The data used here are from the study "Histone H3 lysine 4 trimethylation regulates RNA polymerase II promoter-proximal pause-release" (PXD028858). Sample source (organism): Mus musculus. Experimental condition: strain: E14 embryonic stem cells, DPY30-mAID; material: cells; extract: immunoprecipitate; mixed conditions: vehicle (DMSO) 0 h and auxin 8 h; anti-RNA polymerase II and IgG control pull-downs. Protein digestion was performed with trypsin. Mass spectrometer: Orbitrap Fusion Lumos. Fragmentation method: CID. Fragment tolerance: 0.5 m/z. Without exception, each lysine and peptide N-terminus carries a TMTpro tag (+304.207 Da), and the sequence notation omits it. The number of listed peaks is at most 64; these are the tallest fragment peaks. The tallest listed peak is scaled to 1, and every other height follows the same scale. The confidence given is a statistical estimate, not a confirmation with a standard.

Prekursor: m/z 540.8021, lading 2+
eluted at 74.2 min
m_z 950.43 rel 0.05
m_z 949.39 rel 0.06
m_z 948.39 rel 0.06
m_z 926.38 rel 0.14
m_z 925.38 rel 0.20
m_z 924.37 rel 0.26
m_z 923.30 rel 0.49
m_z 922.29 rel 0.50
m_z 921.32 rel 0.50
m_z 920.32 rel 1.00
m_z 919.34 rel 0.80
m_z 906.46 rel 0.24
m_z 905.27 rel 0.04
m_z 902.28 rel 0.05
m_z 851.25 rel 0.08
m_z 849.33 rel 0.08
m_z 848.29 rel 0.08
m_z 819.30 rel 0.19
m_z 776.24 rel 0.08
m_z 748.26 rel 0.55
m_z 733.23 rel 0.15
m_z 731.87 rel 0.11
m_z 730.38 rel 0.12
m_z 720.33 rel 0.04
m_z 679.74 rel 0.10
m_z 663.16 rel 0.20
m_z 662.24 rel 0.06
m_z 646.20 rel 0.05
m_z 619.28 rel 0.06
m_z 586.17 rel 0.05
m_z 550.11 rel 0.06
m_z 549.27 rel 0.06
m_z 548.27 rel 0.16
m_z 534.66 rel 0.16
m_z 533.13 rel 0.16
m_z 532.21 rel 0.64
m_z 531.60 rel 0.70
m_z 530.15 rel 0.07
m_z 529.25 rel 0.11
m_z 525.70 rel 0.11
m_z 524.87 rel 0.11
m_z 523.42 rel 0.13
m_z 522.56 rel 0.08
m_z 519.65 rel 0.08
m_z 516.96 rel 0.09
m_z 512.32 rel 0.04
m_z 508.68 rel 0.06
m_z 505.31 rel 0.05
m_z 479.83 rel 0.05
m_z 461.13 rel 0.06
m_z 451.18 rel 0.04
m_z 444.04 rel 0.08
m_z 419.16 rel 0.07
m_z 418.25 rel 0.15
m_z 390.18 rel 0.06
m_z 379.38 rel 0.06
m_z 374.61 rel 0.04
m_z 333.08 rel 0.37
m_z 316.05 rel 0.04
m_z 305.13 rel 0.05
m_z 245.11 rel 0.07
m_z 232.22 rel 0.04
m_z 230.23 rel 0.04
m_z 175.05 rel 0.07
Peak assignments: 175.05 y1 +R, 333.08 y3 +AS, 663.16 y6 +NSE, 418.25 b1 +I, 619.28 b3 +NS, 748.26 b4 +E, 819.30 b5 +A, 906.46 b6 +S, 316.05 y3-NH3, 444.04 y4-H2O, 646.20 y6-NH3, 730.38 b4-H2O, 390.18 a1, 720.33 a4, 531.60 precursor-H2O++
Peptide call: INSEASR
Probability correct: 95%
Modifications: only the fixed ones
Chemical formula: C38[13C]7H78N12[15N]2O16
Theoretical neutral mass: 1079.5896 Da
Intensity explained: 28%
Backbone bonds with an ion: 5 of 6
Protein: PIH1 domain-containing protein 1 (Pih1d1, Q9CQJ2)
Species: Mus musculus
Neutral mass: 1079.590 Da
Order taken from the database: N2-S3